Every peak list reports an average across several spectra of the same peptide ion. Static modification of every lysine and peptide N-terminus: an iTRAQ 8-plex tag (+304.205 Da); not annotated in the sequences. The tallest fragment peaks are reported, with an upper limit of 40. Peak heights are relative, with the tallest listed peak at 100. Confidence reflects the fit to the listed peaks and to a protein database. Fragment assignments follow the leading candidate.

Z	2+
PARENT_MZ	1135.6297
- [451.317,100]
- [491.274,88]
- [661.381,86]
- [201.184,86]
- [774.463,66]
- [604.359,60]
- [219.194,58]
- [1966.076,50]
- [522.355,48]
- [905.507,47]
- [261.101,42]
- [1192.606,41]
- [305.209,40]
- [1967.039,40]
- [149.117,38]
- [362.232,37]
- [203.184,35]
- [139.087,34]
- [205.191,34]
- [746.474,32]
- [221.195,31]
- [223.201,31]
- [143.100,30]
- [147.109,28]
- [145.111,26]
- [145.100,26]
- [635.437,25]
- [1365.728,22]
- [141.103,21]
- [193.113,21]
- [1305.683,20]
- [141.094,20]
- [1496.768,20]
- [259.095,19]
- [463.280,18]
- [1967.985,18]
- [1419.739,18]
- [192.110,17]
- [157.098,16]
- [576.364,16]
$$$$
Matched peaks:
- 305.209: tag ion
- 362.232: b1+
- 451.317: y1+
- 463.280: a2+
- 491.274: b2+
- 522.355: y2+
- 576.364: a3+
- 604.359: b3+
- 635.437: y3+
- 661.381: b4+
- 746.474: y4-H2O+
- 774.463: b5+
- 905.507: b6+
- 1192.606: b9+
- 1305.683: b10+
- 1365.728: y10+
- 1419.739: b11+
- 1496.768: y11+
Top candidate: GELGIMGTELNSELAK
Reliability: high, 99%
PTMs: only the fixed ones
Calculated monoisotopic mass: 2269.2449 Da
Explained intensity: 52%
Backbone bonds with an ion: 12 of 15

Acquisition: Organism(s): Escherichia coli. Peptide fragmentation: HCD.